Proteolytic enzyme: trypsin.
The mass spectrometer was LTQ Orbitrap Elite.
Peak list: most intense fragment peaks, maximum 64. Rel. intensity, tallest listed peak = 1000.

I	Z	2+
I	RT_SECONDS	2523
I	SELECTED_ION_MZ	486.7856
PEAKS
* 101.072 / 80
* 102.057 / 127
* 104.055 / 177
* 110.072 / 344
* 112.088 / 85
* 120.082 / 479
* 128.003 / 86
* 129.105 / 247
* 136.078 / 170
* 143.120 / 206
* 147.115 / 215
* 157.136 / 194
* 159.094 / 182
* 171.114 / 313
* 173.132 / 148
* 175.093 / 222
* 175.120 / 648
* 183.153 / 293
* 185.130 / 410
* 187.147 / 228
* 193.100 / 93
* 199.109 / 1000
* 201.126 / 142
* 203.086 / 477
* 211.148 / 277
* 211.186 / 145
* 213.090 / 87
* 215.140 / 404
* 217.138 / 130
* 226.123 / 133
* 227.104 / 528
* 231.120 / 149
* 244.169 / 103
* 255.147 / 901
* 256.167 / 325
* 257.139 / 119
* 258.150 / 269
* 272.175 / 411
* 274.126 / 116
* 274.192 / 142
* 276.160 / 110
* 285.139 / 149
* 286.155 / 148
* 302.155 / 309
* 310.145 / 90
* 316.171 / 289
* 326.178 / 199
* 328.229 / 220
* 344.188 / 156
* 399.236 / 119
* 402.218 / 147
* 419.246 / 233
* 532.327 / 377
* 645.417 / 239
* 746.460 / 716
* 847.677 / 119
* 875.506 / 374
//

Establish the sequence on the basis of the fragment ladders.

Charge 2+ and m/z 486.7856 put the neutral mass of the precursor at 971.557 Da.

y ions, from the C-terminus, starting at water plus a proton (19.018):
y1 175.120: +156.102 = R
y2 272.175: +97.055 = P
y3 419.246: +147.071 = F
y4 532.327: +113.081 = L/I
y5 645.417: +113.090 = L/I
y6 746.460: +101.043 = T
y7 875.506: +129.046 = E
Mass difference, last y ion to MH+: 97.06 = P

The match is PETILFPR (calculated mass 971.544 Da). Telling L from I takes more than these masses.

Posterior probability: 99%
Assigned peaks: 199.109 a2 | 255.147 y2-NH3 | 746.460 y6 | 175.120 y1 | 227.104 b2 | 120.082 F immonium | 272.175 y2 | 215.140 internal-TI | 532.327 y4 | 875.506 y7 | 258.150 y4-NH3++ | 645.417 y5 | 419.246 y3 | 187.147 internal-TI-CO | 402.218 y3-NH3 | 102.057 E immonium | 310.145 b3-H2O | 112.088 R-NH3 immonium